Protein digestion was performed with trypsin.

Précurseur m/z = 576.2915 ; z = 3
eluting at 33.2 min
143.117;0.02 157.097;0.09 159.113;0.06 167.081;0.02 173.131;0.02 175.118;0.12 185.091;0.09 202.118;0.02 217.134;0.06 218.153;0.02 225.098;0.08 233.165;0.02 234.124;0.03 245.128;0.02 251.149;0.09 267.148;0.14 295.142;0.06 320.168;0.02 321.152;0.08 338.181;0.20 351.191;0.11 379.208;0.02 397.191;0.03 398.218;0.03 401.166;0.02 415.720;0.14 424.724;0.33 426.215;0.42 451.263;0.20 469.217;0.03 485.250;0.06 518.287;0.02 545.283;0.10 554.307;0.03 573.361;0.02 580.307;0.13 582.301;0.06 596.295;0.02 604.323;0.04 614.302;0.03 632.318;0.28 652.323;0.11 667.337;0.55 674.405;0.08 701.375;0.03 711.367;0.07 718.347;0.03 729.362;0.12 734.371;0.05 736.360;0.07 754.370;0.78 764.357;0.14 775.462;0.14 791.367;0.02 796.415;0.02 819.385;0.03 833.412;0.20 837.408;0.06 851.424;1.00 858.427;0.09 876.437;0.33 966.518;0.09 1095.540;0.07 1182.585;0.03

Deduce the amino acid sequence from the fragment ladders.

Precursor m/z 576.2915, charge 3+, neutral mass 1725.853 Da.

y fragments, read from the C-terminus, starting with one water and one proton (19.018):
y1 175.118: +156.100 = R
y2 338.181: +163.063 = Y
y3 451.263: +113.082 = L/I
y4 580.307: +129.044 = E
y5 667.337: +87.030 = S
y6 754.370: +87.033 = S
y7 851.424: +97.054 = P
y9 1095.540: +244.116 = a gap that fits F + P, or L/I + M (order open)
y10 1182.585: +87.045 = S
Last y ion to MH+: 544.27 = an unassigned stretch

b series (read from the N-terminus; start 1.007, a proton):
b2 295.142: +294.135 = possibly F + F
b4 545.283: +250.141 = a gap that fits H + L/I (order open)
b5 632.318: +87.035 = S
b6 729.362: +97.044 = P
b7 876.437: +147.075 = F

The steps fix (294.135 Da)(250.141 Da)SPFPSSELYR, where a mass stands for residues that they leave open. Read L as L or I.

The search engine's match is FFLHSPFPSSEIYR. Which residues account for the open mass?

Gap 294.135 -> FF (294.137)
Gap 250.141 -> LH (250.143)
Its calculated mass is 1725.851 Da, and the precursor gives 1725.853.

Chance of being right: 0.99
Explained peaks:
157.097 → internal SP-CO
167.081 → internal SP-H2O
175.118 → y1
185.091 → internal SP
217.134 → internal PF-CO
225.098 → internal HS
245.128 → internal PF
251.149 → internal LH
267.148 → a2
295.142 → b2
320.168 → y2-H2O
321.152 → y2-NH3
338.181 → y2
398.218 → internal FLH
401.166 → internal PSSE
426.215 → y7(2+)
451.263 → y3
469.217 → internal HSPF
485.250 → internal FLHS
545.283 → b4
580.307 → y4
604.323 → a5
614.302 → b5-H2O
632.318 → b5
667.337 → y5
701.375 → a6
711.367 → b6-H2O
729.362 → b6
736.360 → y6-H2O
754.370 → y6
833.412 → y7-H2O
851.424 → y7
858.427 → b7-H2O
876.437 → b7
1095.540 → y9
1182.585 → y10